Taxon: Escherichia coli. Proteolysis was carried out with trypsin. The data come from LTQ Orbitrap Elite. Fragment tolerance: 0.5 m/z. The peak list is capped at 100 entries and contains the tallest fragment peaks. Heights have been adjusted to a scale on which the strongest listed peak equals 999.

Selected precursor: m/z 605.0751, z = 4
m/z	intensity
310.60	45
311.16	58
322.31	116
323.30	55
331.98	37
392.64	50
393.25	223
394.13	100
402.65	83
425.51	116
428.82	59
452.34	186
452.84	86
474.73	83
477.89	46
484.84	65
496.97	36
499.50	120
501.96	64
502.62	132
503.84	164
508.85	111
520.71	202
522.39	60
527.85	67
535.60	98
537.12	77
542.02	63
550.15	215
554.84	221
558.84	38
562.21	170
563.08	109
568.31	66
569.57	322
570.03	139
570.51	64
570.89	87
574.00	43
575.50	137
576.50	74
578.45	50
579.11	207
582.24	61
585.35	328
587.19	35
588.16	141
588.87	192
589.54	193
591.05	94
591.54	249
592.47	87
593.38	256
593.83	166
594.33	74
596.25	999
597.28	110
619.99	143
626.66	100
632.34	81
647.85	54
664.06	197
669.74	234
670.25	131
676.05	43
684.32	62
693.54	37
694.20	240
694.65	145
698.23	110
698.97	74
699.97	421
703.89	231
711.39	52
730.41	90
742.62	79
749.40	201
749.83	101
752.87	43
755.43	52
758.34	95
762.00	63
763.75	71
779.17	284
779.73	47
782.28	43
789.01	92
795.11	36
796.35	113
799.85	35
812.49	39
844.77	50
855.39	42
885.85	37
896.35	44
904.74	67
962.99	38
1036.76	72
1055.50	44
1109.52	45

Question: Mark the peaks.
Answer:
| m/z | ion |
|---|---|
| 322.31 | y2 |
| 393.25 | y3 |
| 452.34 | b9++ |
| 499.50 | y9++ |
| 593.38 | y5 |

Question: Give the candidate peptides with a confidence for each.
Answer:
#1 SAKHPVIAVTGSSGAGTTTTSLAFR	near certain, 99%

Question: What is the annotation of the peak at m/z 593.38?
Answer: At m/z 593.38 the ion is y5, which denotes the last 5 residues (SLAFR), charge 1+.

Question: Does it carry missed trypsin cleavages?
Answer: 1, on the C-terminal side of K3.